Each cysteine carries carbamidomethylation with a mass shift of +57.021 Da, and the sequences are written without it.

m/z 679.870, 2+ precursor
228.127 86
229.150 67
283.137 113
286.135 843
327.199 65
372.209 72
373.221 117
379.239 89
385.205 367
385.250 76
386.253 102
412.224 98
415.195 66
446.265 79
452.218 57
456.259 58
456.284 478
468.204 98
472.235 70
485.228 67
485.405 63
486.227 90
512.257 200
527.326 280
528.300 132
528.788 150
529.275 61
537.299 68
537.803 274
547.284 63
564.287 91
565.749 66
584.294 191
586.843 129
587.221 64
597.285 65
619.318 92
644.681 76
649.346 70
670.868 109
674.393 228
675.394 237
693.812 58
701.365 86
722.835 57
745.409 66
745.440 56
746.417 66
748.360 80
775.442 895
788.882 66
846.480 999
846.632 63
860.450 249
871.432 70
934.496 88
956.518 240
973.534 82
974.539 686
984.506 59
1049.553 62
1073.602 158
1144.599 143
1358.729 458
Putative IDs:
- DAVVQATFAAPLR: near certain
Matched intensity: 62%
Neutral mass: 1357.725 Da
Order taken from the database: D1-A2, P11-R13
Fragment assignments:
ion	m/z
b3	286.135
VVQ internal	327.199
b4	385.205
y3	385.250
y4	456.284
y5	527.326
y10-H2O^2	528.300
y10-NH3^2	528.788
y10^2	537.299
b6	584.294
y11^2	586.843
parent-H2O^2	670.868
y6	674.393
y7	775.442
y8	846.480
y9-H2O	956.518
y9	974.539
y10	1073.602
parent	1358.729

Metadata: Digest: trypsin.